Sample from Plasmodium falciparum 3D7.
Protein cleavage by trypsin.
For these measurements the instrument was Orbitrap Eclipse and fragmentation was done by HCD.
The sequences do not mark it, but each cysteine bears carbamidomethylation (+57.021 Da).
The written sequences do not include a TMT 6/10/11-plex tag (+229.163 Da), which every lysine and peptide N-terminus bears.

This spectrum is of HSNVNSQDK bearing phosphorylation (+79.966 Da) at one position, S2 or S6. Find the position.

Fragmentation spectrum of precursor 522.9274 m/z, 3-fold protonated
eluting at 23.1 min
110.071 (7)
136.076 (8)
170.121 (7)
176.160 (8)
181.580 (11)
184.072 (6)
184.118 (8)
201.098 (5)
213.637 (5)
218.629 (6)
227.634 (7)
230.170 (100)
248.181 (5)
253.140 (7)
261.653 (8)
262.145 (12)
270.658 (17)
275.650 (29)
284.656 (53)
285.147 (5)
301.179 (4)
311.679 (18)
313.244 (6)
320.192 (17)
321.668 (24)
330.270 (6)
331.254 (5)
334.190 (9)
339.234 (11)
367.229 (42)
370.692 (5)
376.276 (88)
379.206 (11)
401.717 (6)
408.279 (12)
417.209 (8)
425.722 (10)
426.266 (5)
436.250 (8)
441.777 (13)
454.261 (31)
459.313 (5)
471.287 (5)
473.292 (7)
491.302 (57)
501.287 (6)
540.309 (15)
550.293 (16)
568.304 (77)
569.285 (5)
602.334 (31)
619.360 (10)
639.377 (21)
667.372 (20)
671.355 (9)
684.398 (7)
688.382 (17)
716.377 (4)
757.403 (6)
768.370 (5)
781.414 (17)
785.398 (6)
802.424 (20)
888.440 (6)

The fragment evidence, b3^2 at 284.656, b2 at 454.261 and b3 at 568.304, agrees with S6 but not with S2. Localized to S6: HSNVNS(+79.97)QDK.

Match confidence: confident
Fragment annotation:
mz,ion
230.170,cleaved tag
376.276,y1
568.304,b3
491.302,y2
284.656,b3^2
367.229,b1
602.334,y3-NH3
454.261,b2
275.650,b3-H2O^2
639.377,a4
802.424,y5-H3PO4
667.372,b4
781.414,b5
688.382,y4-H3PO4
550.293,b3-H2O
540.309,a3
339.234,a1
619.360,y3
425.722,b6-H3PO4^2
334.190,b4^2
436.250,b2-H2O
184.118,b1^2
227.634,b2^2
473.292,y2-H2O
110.071,Imm-H
401.717,y5-H3PO4^2
218.629,b2-H2O^2
426.266,a2
301.179,y3-H2O^2